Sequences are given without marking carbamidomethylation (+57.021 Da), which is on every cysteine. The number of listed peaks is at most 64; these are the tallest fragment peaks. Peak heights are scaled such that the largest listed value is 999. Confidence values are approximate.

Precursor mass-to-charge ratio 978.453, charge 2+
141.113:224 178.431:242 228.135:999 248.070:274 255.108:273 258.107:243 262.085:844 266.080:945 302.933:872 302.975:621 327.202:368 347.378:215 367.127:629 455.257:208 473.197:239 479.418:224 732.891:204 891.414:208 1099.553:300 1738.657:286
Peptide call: LNVQKSNWEAGNTFTCS
Reliability: 90%
Runners-up: none
PTMs: only the fixed ones
Theoretical neutral mass: 1954.8843 Da
Intensity explained: 57%
Bond coverage: 6 of 16
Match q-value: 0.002
Observed mass: 1954.891 Da
Order taken from the database: L1-N2, K5-E9, A10-F14, C16-S17
Fragment assignments: 228.135 = b2, 266.080 = y2, 262.085 = int TC, 367.127 = y3, 327.202 = b3, 1099.553 = b9, 248.070 = y2-H2O, 258.107 = int EAG, 455.257 = b4

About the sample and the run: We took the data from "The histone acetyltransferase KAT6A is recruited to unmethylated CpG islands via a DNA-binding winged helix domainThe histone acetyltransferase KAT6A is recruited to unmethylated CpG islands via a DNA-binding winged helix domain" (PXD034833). The sample material stems from Homo sapiens. Protease for the digest: trypsin. Instrument used: Q Exactive HF. Fragmentation used: HCD.